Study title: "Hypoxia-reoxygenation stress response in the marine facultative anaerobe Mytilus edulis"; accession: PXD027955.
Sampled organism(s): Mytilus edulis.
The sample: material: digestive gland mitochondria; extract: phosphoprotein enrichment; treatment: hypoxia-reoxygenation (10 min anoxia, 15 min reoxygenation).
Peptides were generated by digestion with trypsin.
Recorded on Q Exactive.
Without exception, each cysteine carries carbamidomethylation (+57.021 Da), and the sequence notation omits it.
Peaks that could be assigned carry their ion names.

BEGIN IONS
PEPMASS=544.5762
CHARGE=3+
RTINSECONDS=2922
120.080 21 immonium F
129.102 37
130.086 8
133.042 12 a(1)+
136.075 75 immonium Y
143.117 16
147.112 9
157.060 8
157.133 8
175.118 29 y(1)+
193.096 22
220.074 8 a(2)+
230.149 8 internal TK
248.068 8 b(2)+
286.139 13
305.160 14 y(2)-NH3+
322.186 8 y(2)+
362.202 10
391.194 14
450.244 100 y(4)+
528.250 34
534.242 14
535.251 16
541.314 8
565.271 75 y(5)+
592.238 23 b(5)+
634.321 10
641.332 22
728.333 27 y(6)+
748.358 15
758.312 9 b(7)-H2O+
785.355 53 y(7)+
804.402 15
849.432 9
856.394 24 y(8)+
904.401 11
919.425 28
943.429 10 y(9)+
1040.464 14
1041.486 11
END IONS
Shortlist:
1. CSTKDPSAGYDGAFR | 99%
Modified residues: only the fixed ones; Formula: C68H102N20O25S; Explained intensity: 59%; Backbone bonds with an ion: 10 of 14; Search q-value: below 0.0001; Protein: MFI2 (MEDL_31881, A0A8S3SAT8); Taxon: Mytilus edulis; Precursor neutral mass: 1630.707 Da